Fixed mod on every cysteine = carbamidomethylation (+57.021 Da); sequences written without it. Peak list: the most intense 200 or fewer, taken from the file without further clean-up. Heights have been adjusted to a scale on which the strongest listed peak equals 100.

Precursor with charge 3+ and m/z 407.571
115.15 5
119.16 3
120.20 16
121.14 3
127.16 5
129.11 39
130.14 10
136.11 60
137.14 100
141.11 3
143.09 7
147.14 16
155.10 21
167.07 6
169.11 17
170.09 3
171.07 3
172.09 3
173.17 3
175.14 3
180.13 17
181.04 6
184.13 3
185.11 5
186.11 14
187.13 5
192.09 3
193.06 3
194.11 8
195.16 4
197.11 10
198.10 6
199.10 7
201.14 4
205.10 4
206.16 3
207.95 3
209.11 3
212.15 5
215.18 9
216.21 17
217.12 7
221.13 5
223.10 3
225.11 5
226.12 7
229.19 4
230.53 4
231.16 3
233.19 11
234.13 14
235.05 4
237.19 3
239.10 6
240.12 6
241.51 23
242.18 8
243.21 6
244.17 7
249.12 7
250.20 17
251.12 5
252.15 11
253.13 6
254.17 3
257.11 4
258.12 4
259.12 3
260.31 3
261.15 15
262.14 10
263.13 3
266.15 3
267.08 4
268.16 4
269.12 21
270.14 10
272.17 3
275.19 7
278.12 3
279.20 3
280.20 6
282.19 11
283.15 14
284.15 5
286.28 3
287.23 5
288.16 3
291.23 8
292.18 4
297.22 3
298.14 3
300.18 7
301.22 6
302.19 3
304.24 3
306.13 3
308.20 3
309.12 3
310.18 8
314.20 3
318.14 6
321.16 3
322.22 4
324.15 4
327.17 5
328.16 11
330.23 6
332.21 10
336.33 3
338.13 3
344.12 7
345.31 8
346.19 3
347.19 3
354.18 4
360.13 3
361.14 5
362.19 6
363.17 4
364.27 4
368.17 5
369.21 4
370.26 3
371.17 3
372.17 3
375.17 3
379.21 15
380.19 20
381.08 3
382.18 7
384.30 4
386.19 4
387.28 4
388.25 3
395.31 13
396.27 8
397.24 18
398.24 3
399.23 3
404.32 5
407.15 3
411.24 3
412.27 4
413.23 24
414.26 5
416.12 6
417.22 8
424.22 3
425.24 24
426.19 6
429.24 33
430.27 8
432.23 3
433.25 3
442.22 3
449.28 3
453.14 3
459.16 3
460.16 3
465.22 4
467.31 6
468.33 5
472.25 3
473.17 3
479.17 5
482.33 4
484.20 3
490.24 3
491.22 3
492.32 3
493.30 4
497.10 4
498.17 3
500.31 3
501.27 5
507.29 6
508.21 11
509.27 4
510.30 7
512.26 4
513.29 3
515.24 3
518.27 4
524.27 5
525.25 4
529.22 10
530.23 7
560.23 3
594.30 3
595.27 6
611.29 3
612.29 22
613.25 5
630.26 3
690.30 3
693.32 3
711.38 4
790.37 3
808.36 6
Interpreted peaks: y1 +K[Label:13C(6)15N(2)] 155.10, y2 +N 269.12, y3 +Q 397.24, y5 +SQ 612.29, y6 +V 711.38, b2 +LK[Label:13C(6)15N(2)] 250.20, b3 +Y 413.23, b4 +P 510.30, y1-H2O 137.14, y2-NH3 252.15, y3-H2O 379.21, y3-NH3 380.19, y4-NH3 508.21, b2-NH3 233.19, imm Y 136.11, y3-NH3 13C 381.08, y3 13C 398.24, b3 13C 414.26, y4-NH3 13C 509.27, y5 13C 613.25
Interpretation: LK[Label:13C(6)15N(2)]YPVSQQNK[Label:13C(6)15N(2)], secure, 99%
Calculated monoisotopic mass: 1219.6896 Da; Neutral mass: 1219.691 Da

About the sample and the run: Taxon: Homo sapiens. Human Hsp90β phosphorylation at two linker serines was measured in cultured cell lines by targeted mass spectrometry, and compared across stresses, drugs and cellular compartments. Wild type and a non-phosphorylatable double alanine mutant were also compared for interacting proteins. The measurements were made on Orbitrap Fusion. Fragment m/z values are accurate only to about 0.5.